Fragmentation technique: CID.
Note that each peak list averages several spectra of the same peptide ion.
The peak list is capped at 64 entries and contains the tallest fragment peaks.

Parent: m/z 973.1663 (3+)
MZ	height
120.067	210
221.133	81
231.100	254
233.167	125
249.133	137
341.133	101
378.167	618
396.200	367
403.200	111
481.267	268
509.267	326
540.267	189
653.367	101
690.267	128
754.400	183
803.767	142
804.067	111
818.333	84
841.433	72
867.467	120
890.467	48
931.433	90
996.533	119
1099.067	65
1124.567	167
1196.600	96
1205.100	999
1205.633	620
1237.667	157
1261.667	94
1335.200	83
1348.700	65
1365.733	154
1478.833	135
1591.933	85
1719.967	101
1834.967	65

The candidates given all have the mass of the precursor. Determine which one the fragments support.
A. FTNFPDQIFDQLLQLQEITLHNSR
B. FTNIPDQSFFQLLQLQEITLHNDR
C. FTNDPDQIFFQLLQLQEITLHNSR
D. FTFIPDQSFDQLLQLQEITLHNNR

FTFIPDQSFDQLLQLQEITLHNNR, labeled D. Matched ions (b and y): 2 for A, 2 for B, 5 for C and 20 for D.

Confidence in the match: 0.99
Peak annotations: a2 = 221.13; b2 = 249.13; b3-H2O = 378.17; b3 = 396.20; y3 = 403.20; b4 = 509.27; y4 = 540.27; y5 = 653.37; y6 = 754.40; y21+++ = 841.43; y7 = 867.47; y22+++ = 890.47; y8 = 996.53; y18++ = 1099.07; y9 = 1124.57; y20-NH3++ = 1196.60; y20++ = 1205.10; y10 = 1237.67; y21++ = 1261.67; y22++ = 1335.20; y11-NH3 = 1348.70; y11 = 1365.73; y12 = 1478.83; y13 = 1591.93; y14 = 1719.97; y15 = 1834.97